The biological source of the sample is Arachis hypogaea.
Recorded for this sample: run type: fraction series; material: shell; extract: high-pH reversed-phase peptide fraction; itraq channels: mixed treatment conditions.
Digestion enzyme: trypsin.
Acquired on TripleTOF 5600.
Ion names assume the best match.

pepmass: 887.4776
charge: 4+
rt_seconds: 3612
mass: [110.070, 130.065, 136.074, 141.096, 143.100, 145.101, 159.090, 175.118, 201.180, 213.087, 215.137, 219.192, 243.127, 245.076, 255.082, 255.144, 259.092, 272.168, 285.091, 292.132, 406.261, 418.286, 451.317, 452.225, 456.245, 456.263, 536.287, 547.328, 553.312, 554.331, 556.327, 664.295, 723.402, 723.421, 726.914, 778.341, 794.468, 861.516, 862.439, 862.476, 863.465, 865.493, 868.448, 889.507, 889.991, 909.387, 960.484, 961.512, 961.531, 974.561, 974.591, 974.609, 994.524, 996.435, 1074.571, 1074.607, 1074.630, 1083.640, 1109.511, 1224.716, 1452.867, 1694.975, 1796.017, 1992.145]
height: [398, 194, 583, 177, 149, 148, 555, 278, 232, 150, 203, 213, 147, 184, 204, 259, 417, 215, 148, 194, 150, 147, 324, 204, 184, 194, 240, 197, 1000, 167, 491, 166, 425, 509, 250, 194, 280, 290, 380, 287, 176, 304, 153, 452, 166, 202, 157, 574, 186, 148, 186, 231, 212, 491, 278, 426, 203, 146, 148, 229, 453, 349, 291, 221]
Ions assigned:
- 175.118: y1 +R
- 272.168: y2 +P
- 456.263: y4 +PS
- 553.312: y5 +P
- 723.421: y7 +GL
- 865.493: y9 +AA
- 994.524: y10 +E
- 406.261: b1 +(+304.21)-T
- 974.591: b6
- 556.327: b7++ +H
- 1224.716: b8 +I
- 726.914: b10++ +LD
- 1694.975: b12 +LE
- 1796.017: b13 +T
- 255.144: y2-NH3
- 536.287: y5-NH3
- 547.328: b7-H2O++
- 889.507: b13-H2O++
- 889.991: b13-NH3++
- 1992.145: b15-H2O
- 245.076: int(DE)
- 456.245: int(LLND)
- 110.070: H immonium
- 159.090: W immonium
Hits:
* (+304.21)-TLLNDLHILDLETLTWDEIEAAGLPPSPR (99%)
Modified residues: an iTRAQ 8-plex tag on the N-terminus
Chemical formula: C153[13C]7H256N39[15N]O50
Calculated monoisotopic mass: 3545.8924 Da
Share of listed intensity explained: 43%
Bonds covered: 14 of 28
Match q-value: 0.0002
Residues whose order the peaks leave open: L2-L6, L9-D10, L11-E12, L14-I19, G23-L24, P26-S27
Apparently also in the isolation window: (+304.21)-LEEGEVLYQALLSMNPDNYR (3+), giving y3 452.225, y7 909.387, b6 961.512, b7 1074.607, y9 1109.511